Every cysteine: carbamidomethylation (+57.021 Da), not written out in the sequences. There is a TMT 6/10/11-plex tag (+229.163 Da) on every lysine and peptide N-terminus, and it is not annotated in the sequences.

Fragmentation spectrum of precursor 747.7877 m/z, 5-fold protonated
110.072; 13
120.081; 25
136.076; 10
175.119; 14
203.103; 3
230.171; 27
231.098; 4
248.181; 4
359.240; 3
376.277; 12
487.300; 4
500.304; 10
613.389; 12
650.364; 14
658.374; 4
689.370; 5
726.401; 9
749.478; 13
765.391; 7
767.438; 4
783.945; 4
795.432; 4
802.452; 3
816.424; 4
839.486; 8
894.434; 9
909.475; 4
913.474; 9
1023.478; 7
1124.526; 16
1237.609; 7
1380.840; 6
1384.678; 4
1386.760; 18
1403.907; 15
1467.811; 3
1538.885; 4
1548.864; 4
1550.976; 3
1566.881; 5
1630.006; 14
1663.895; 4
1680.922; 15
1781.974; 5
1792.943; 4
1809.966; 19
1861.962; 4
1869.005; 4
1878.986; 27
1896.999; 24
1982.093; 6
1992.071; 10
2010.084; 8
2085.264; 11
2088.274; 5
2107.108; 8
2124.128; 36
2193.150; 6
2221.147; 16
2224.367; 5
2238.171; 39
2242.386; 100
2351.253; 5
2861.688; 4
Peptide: SVQNHNNKSVNESLNNLFITEEDYQALR (99%)
Modified residues: only the fixed ones
Monoisotopic mass: 3733.9066 Da
Precursor error: -1.2 ppm
Backbone bonds with an ion: 21 of 27
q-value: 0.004
Measured neutral mass: 3733.902 Da
Fragment ions:
110.072; 13 <imm(H)>
120.081; 25 <imm(F)>
136.076; 10 <imm(Y)>
175.119; 14 <y1>
203.103; 3 <int. TE-CO>
230.171; 27 <cleaved tag>
231.098; 4 <int. TE>
248.181; 4 <n/a>
359.240; 3 <y3>
376.277; 12 <n/a>
487.300; 4 <y4>
500.304; 10 <n/a>
613.389; 12 <n/a>
650.364; 14 <y5>
658.374; 4 <b4>
689.370; 5 <n/a>
726.401; 9 <n/a>
749.478; 13 <n/a>
765.391; 7 <y6>
767.438; 4 <a5>
783.945; 4 <b10++>
795.432; 4 <b5>
802.452; 3 <n/a>
816.424; 4 <n/a>
839.486; 8 <n/a>
894.434; 9 <y7>
909.475; 4 <b6>
913.474; 9 <n/a>
1023.478; 7 <y8>
1124.526; 16 <y9>
1237.609; 7 <y10>
1380.840; 6 <n/a>
1384.678; 4 <y11>
1386.760; 18 <n/a>
1403.907; 15 <n/a>
1467.811; 3 <b9>
1538.885; 4 <a10>
1548.864; 4 <b10-H2O>
1550.976; 3 <n/a>
1566.881; 5 <b10>
1630.006; 14 <n/a>
1663.895; 4 <b11-NH3>
1680.922; 15 <b11>
1781.974; 5 <a12>
1792.943; 4 <b12-NH3>
1809.966; 19 <b12>
1861.962; 4 <n/a>
1869.005; 4 <a13>
1878.986; 27 <b13-H2O>
1896.999; 24 <b13>
1982.093; 6 <a14>
1992.071; 10 <b14-H2O>
2010.084; 8 <b14>
2085.264; 11 <n/a>
2088.274; 5 <n/a>
2107.108; 8 <b15-NH3>
2124.128; 36 <b15>
2193.150; 6 <n/a>
2221.147; 16 <b16-NH3>
2224.367; 5 <n/a>
2238.171; 39 <b16>
2242.386; 100 <n/a>
2351.253; 5 <b17>
2861.688; 4 <n/a>

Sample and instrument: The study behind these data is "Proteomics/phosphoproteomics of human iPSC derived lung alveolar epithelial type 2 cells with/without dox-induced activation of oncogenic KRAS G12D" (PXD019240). Sample species: Homo sapiens. The sample: strain: iPSC line with NKX2-1 GFP and SFTPC tdTomato reporters; material: iPSC-derived alveolar epithelial type 2 cells; genotype: doxycycline-inducible KRAS G12D in AAVS1; extract: whole proteome; tmt mix: doxycycline vs vehicle. Digestion was done with trypsin. MS instrument: Q Exactive HF-X. The peak lists were processed by MaxQuant, which moves fragments of known charge to their 1+ m/z.